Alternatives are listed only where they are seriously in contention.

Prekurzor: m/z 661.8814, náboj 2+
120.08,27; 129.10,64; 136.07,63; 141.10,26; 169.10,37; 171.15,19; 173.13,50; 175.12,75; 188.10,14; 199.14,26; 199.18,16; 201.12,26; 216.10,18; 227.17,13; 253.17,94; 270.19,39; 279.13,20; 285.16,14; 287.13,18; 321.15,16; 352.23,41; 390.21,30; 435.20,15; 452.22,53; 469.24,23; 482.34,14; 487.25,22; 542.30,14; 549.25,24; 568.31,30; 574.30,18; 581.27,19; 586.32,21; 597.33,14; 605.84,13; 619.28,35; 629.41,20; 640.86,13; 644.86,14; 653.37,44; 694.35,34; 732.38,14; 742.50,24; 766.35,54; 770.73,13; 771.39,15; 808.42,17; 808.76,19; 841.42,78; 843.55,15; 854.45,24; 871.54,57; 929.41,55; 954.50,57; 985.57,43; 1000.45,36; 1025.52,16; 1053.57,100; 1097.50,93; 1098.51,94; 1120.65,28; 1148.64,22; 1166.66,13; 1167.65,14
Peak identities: 175.12 [y1 +R], 452.22 [y3 +NY], 581.27 [y4 +E], 694.35 [y5 +L], 841.42 [y6 +F], 954.50 [y7 +I], 1053.57 [y8 +V], 270.19 [b2 +LR], 482.34 [b4 +VI], 629.41 [b5 +F], 742.50 [b6 +L], 871.54 [b7 +E], 985.57 [b8 +N], 1148.64 [b9 +Y], 321.15 [y2-NH3], 435.20 [y3-NH3], 469.24 [y7-NH3++], 253.17 [b2-NH3], 352.23 [b3-NH3], 1120.65 [a9], 653.37 [precursor-NH3++], 120.08 [Imm-F], 136.07 [Imm-Y]
Assignment: LRVIFLENYR (0.99)
Chemical formula: C62H99N17O15; Calculated mass: 1321.7507 Da; Matched intensity: 47%; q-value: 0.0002; Order taken from the database: L1-R2

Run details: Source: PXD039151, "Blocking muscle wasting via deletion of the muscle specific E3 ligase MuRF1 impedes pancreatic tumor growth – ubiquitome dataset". Species of origin: Mus musculus. Recorded for this sample: material: tibialis anterior muscle (pooled); extract: diGly (K-ε-GG) ubiquitin remnant peptide enrichment. Proteins were subjected to digestion with trypsin. Instrument: Orbitrap Fusion Lumos, HCD.